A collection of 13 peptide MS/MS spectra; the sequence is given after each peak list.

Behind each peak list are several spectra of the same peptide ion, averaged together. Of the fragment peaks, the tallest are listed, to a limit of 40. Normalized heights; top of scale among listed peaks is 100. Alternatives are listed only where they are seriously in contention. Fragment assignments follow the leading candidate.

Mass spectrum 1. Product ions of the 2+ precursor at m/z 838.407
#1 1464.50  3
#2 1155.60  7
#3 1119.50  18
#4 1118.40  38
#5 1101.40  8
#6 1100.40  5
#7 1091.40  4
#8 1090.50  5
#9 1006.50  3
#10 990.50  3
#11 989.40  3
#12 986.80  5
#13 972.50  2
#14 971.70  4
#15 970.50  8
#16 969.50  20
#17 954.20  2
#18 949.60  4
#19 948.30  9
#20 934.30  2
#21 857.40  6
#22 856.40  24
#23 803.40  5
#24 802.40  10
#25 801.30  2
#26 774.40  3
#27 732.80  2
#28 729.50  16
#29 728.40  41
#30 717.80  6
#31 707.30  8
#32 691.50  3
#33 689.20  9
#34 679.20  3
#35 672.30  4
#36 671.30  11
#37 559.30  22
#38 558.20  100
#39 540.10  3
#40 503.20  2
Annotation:
ion	m/z
b4-H2O	503.20
y5	558.20
y5 13C	559.30
y6	671.30
y6 13C	672.30
a5	679.20
b5-H2O	689.20
b5	707.30
y7	728.40
y7 13C	729.50
b6-H2O	802.40
b6-H2O 13C	803.40
y8	856.40
y8 13C	857.40
b7	948.30
y9	969.50
y9 13C	970.50
a9	1090.50
b9-H2O	1100.40
b9-NH3	1101.40
b9	1118.40
b9 13C	1119.50
y10	1155.60
Match: EDEFWLQGLPAQSR
Chance of being right: 90%
Modified residues: none | Bond coverage: 6 of 13 | Protein: Hydroxyacylglutathione hydrolase GloC (gloC, P75849) | Residues: 82-95 | Species: Escherichia coli

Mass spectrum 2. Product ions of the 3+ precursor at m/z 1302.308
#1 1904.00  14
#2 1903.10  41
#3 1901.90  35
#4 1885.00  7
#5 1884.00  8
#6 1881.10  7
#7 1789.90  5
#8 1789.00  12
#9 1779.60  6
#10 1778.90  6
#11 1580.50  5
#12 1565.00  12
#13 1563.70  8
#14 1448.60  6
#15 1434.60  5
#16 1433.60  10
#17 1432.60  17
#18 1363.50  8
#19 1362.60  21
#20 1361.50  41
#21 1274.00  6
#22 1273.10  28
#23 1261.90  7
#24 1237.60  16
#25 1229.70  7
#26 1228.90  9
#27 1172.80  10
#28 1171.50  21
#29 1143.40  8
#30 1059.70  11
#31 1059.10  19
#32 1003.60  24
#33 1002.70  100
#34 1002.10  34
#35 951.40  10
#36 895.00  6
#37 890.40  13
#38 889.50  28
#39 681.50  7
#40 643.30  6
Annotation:
ion	m/z
y12++	681.50
y16++	889.50
b18++	895.00
b19++	951.40
y18++	1002.70
y19++	1059.10
y21++	1143.40
y22++	1171.50
y23++	1228.90
b24++	1237.60
b25++	1273.10
y12	1361.50
y12 13C	1362.60
y13	1432.60
y13 13C	1433.60
b14	1448.60
b15	1563.70
b34++	1778.90
b18	1789.00
b18 13C	1789.90
b19-H2O	1884.00
b19-H2O 13C	1885.00
b19	1901.90
b19 13C	1903.10
Match: ELIIADNVHGESGLDGPALPEPTFAPQNC[Carbamidomethyl]TAVELMAK
Chance of being right: 90%
Modified residues: carbamidomethylation on C29 | Bond coverage: 9 of 36 | Protein: Pyrimidine-specific ribonucleoside hydrolase RihA (rihA, P41409) | Residues: 74-110 | Species: Escherichia coli

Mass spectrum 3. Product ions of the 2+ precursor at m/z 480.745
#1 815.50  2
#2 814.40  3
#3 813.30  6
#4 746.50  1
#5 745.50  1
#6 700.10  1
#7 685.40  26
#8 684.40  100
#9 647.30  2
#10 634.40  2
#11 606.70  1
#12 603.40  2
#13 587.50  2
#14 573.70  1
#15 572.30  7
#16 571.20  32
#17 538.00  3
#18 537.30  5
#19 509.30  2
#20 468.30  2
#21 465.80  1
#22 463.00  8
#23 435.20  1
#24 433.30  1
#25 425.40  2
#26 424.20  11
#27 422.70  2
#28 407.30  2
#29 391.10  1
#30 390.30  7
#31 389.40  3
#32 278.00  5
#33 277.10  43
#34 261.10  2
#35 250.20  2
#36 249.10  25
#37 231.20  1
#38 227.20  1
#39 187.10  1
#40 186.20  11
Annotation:
ion	m/z
a2	249.10
y2	261.10
b2	277.10
b3	390.30
b3 13C	391.10
y3	424.20
y3 13C	425.40
a4	509.30
b4	537.30
y4	571.20
y4 13C	572.30
y5	684.40
y5 13C	685.40
y6	813.30
b6	814.40
b6 13C	815.50
Match: FELFYNK
Chance of being right: 99%
Modified residues: none | Bond coverage: 6 of 6 | Protein: Probable deoxycholate-binding periplasmic protein YgiS (ygiS, Q46863) | Residues: 379-385 | Species: Escherichia coli

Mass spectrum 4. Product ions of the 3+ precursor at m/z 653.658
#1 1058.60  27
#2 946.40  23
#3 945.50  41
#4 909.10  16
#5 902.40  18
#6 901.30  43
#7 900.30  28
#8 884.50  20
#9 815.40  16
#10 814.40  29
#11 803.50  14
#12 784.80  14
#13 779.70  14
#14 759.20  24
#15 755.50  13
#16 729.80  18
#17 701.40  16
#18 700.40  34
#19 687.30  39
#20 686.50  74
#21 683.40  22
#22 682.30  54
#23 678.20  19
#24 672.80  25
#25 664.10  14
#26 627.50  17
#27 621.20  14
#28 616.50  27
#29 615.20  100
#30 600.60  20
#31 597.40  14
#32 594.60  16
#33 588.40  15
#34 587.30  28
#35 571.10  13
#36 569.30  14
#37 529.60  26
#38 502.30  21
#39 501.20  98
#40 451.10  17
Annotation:
ion	m/z
y4	501.20
y4 13C	502.30
b6-H2O	569.30
b6	587.30
y5-H2O	597.40
y5	615.20
b13++	672.80
b7-H2O	682.30
b7-H2O 13C	683.40
y6	686.50
b7	700.40
b7 13C	701.40
b14++	729.80
y7 or b8	814.40
y8	901.30
y8 13C	902.40
y16++	909.10
b9	945.50
b9 13C	946.40
b10	1058.60
Match: AASEEVINMLSQANPQTR
Chance of being right: 99%
Modified residues: none | Bond coverage: 8 of 17 | Protein: Uncharacterized protein YbjS (ybjS, P75821) | Residues: 145-162 | Species: Escherichia coli

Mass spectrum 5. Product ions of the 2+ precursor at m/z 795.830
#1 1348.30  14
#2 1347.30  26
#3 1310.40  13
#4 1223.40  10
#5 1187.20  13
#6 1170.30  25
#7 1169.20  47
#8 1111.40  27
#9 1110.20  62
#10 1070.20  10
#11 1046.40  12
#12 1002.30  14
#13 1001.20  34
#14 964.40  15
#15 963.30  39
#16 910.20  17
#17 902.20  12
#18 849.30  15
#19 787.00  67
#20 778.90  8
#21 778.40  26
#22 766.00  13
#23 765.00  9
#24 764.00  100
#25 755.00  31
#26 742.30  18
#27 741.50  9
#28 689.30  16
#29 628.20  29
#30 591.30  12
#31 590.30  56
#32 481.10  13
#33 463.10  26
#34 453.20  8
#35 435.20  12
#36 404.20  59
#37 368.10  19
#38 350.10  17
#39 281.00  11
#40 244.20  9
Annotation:
ion	m/z
y2	244.20
b2	281.00
b3-H2O	350.10
b3	368.10
y3	404.20
a4	453.20
b4-H2O	463.10
b4	481.10
y5	590.30
y5 13C	591.30
b5	628.20
y6	689.30
b6	742.30
precursor-H2O++	787.00
y7	849.30
b7	902.20
y8	963.30
y8 13C	964.40
b8	1001.20
b8 13C	1002.30
b9-H2O	1070.20
y9	1110.20
b10	1187.20
y10	1223.40
y11	1310.40
b11	1347.30
b11 13C	1348.30
Match: C[Pyro-carbamidomethyl]HSIM[Oxidation]NC[Carbamidomethyl]VSVC[Carbamidomethyl]PK
Chance of being right: 99%
Modified residues: cyclised carbamidomethylation on C1, oxidation on M5, carbamidomethylation on C7 and carbamidomethylation on C11 | Bond coverage: 9 of 12 | Protein: Succinate dehydrogenase iron-sulfur subunit (sdhB, P07014) | Residues: 206-218 | Species: Escherichia coli

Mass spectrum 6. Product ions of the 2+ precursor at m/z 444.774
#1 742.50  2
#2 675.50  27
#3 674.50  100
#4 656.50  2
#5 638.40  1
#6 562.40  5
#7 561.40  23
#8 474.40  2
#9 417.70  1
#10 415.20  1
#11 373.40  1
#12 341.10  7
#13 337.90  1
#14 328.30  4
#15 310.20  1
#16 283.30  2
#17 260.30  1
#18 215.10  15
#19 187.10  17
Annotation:
ion	m/z
a2	187.10
b2	215.10
y2	260.30
b3-H2O	310.20
b3	328.30
y3	373.40
y4	474.40
y5	561.40
y5 13C	562.40
y6-H2O	656.50
y6	674.50
y6 13C	675.50
b7	742.50
Match: DVLSTILK
Chance of being right: 99%
Modified residues: none | Bond coverage: 6 of 7 | Protein: Uncharacterized protein YebG (yebG, P0ACY9) | Residues: 66-73 | Species: Escherichia coli

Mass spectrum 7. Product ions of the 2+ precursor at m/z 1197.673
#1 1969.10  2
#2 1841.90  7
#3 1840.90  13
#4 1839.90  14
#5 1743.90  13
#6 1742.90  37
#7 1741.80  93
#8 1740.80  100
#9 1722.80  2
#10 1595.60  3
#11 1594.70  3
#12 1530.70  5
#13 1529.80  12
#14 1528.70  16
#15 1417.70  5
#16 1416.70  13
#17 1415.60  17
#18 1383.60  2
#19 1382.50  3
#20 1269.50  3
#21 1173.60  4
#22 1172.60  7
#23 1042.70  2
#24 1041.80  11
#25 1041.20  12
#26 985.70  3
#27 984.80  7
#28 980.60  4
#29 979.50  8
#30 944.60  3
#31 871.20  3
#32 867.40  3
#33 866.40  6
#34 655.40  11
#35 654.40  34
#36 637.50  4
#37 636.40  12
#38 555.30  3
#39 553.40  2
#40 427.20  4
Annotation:
ion	m/z
b4	427.20
b5	555.30
b6-H2O	636.40
b6-H2O 13C	637.50
b6	654.40
b6 13C	655.40
b8	866.40
b8 13C	867.40
y8	944.60
b9	979.50
b9 13C	980.60
y19++	1041.20
y10	1172.60
y10 13C	1173.60
y11-H2O	1269.50
y13	1415.60
y13 13C	1416.70
y14	1528.70
y14 13C	1529.80
y16-H2O	1722.80
y16	1740.80
y16 13C	1741.80
y17	1839.90
y17 13C	1840.90
Match: AIEIKVPDIGADEVEITEILVK
Chance of being right: 90%
Modified residues: none | Bond coverage: 8 of 21 | Protein: Dihydrolipoyllysine-residue acetyltransferase component of pyruvate dehydrogenase complex (aceF, P06959) | Residues: 2-23 | Species: Escherichia coli

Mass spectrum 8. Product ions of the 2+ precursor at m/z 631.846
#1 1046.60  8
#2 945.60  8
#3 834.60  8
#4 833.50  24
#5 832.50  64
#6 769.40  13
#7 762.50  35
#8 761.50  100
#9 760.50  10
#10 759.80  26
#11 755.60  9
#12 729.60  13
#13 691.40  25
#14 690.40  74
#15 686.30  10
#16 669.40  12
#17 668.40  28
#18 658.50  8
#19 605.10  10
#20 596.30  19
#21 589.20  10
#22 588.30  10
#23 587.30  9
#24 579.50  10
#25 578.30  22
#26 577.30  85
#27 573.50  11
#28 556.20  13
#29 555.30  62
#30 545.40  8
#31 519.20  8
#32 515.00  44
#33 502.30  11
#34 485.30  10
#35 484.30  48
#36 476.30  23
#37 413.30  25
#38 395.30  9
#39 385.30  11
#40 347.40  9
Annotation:
ion	m/z
y3	347.40
b4-H2O	413.30
y4	476.30
b5-H2O	484.30
b5-H2O 13C	485.30
b5	502.30
y10-H2O++	515.00
b6-H2O	555.30
b6-H2O 13C	556.20
y5	577.30
y5 13C	578.30
b7-H2O	668.40
b7-H2O 13C	669.40
b7	686.30
y6	690.40
y6 13C	691.40
y7	761.50
y7 13C	762.50
b8-H2O	769.40
y8	832.50
y8 13C	833.50
y9	945.60
y10	1046.60
Match: ESTLAAITESLK
Chance of being right: 99%
Modified residues: none | Bond coverage: 8 of 11 | Protein: DNA-binding protein HU-alpha (hupA, P0ACF0) | Residues: 26-37 | Species: Escherichia coli

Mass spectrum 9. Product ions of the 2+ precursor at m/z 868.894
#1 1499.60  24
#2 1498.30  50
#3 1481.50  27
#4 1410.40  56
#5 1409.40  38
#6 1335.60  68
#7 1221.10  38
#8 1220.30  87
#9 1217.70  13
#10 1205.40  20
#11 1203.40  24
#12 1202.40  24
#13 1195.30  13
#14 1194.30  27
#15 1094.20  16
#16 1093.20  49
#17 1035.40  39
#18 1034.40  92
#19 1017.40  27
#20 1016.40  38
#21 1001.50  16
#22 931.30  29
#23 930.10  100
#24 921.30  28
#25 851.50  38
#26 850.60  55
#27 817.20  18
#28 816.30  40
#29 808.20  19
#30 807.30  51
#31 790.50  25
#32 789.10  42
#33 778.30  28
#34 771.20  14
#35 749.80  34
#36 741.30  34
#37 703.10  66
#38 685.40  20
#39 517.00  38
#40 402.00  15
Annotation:
ion	m/z
y3	402.00
y4	517.00
y5	703.10
b7-H2O	789.10
b7	807.30
b7 13C	808.20
y6	816.30
y6 13C	817.20
b8	921.30
y7	930.10
b9-H2O	1016.40
b9	1034.40
b9 13C	1035.40
y8	1093.20
y8 13C	1094.20
y9	1194.30
y9 13C	1195.30
b10-H2O	1202.40
b10-NH3	1203.40
b10	1220.30
b11	1335.60
y11	1409.40
b12-NH3	1481.50
b12	1498.30
Match: EVVNTTYNLWDYGY
Chance of being right: 99%
Modified residues: none | Bond coverage: 9 of 13 | Protein: Outer membrane protein Slp (slp, P37194) | Residues: 148-161 | Species: Escherichia coli

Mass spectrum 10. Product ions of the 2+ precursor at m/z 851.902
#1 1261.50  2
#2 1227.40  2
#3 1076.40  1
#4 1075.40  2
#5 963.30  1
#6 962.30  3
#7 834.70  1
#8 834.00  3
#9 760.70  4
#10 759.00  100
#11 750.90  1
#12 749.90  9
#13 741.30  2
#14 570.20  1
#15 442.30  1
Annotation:
ion	m/z
y4	570.20
b8	741.30
y13-H2O++	749.90
y13++	759.00
y7	962.30
y7 13C	963.30
Match: GEPGTGEINYDYLFK
Chance of being right: 90%
Modified residues: none | Bond coverage: 3 of 14 | Protein: Hydroxypyruvate isomerase (hyi, P30147) | Residues: 212-226 | Species: Escherichia coli

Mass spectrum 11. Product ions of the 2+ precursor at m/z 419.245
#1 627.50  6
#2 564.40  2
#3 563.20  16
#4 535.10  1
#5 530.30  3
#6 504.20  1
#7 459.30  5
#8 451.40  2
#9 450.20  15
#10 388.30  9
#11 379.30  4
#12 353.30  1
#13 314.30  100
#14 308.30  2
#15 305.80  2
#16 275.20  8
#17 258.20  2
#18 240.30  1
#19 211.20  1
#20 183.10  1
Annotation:
ion	m/z
y2	275.20
y6++	314.30
b4	379.30
y3	388.30
b5	450.20
b5 13C	451.40
y4	459.30
y5	530.30
b6	563.20
y6	627.50
Match: E[Glu->pyro-Glu]VPAAIQK
Chance of being right: 99%
Modified residues: cyclisation to pyroglutamate on E1 | Bond coverage: 5 of 7 | Protein: Small ribosomal subunit protein uS5 (rpsE, P0A7W1) | Residues: 55-62 | Species: Escherichia coli

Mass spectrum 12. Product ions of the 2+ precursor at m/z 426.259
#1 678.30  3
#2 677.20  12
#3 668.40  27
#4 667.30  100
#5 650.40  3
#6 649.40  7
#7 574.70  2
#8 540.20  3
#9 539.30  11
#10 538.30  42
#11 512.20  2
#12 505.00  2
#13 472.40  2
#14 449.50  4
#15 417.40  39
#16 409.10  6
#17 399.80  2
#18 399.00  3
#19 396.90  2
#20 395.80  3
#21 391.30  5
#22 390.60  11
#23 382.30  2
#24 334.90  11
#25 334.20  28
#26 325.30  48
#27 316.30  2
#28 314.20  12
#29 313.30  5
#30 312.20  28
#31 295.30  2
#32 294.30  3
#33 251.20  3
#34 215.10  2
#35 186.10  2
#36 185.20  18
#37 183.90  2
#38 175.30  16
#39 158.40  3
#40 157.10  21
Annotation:
ion	m/z
a2 or y1-H2O	157.10
y1	175.30
b2	185.20
y2-H2O	294.30
y2	312.20
b3	314.20
y5-H2O++	325.30
y5++	334.20
y6++	390.60
b4-H2O	409.10
precursor-H2O++	417.40
y4	538.30
y4 13C	539.30
y5	667.30
y5 13C	668.40
b6	677.20
b6 13C	678.30
Match: AIELLHR
Chance of being right: 98%
Modified residues: none | Bond coverage: 5 of 6 | Protein: Putrescine export system ATP-binding protein SapD (sapD, P0AAH4) | Residues: 136-142 | Species: Escherichia coli

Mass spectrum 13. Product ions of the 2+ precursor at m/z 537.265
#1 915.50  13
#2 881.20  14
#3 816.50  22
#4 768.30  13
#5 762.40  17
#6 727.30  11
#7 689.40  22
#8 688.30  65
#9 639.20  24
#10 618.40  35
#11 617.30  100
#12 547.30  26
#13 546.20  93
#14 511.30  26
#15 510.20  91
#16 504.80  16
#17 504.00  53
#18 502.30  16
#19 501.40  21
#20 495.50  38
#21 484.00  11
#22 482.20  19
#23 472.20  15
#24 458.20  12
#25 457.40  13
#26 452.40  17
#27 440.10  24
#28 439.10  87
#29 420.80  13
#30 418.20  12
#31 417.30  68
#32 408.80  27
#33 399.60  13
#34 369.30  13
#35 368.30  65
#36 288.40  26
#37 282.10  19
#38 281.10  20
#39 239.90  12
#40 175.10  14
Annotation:
ion	m/z
y1	175.10
y2	288.40
b3-H2O	368.30
y7++	408.80
y3	417.30
y3 13C	418.20
b4	457.40
b5-H2O	510.20
b5-H2O 13C	511.30
y4	546.20
y4 13C	547.30
y5	617.30
y5 13C	618.40
b6-H2O	639.20
y6	688.30
y6 13C	689.40
b7-H2O	768.30
y7	816.50
Match: EQQAAEELR
Chance of being right: 99%
Modified residues: none | Bond coverage: 7 of 8 | Protein: Tol-Pal system protein TolA (tolA, P19934) | Residues: 85-93 | Species: Escherichia coli

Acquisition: Derived from Escherichia coli. Fragmentation was carried out by CID. The fragment scans are low resolution (about ±0.5 m/z).